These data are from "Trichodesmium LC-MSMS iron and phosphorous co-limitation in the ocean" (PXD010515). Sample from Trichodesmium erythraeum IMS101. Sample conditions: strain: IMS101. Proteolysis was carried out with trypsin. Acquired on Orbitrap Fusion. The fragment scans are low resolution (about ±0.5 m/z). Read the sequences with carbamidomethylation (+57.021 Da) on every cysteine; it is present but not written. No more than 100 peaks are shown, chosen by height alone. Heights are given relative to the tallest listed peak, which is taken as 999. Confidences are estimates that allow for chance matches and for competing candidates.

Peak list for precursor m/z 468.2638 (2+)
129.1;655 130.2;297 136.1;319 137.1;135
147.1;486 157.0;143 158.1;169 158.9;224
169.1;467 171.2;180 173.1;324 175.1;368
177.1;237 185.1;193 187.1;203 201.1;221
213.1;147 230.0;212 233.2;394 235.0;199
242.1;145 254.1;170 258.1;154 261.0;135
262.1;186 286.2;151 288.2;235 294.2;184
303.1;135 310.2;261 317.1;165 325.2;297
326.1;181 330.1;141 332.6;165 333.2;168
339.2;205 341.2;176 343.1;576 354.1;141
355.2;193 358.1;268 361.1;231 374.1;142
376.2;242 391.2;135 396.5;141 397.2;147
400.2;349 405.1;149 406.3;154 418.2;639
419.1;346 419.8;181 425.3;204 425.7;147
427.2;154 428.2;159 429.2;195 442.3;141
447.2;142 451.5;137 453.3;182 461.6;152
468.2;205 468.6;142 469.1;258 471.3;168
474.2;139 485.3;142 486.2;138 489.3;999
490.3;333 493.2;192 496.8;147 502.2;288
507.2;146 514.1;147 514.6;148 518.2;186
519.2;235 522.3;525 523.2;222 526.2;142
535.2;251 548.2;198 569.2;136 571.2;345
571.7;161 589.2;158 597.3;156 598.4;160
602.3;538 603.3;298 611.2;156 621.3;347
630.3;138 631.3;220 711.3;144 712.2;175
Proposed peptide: EGFLAGTLK (99%)
PTMs: none
Precursor error: +0.7 ppm
Bonds covered: 6 of 8
From protein: AMP-dependent synthetase and ligase (Tery_1972, Q113V1)
Precursor neutral mass: 934.513 Da
Labelled peaks:
| m/z | ion |
|---|---|
| 489.3 | y5 |
| 129.1 | y1-H2O |
| 418.2 | y4 |
| 602.3 | y6 |
| 147.1 | y1 |
| 169.1 | b2-H2O |
| 490.3 | y5 13C |
| 361.1 | y3 |
| 187.1 | b2 |
| 429.2 | b4-H2O |
| 518.2 | b5 |
| 447.2 | b4 |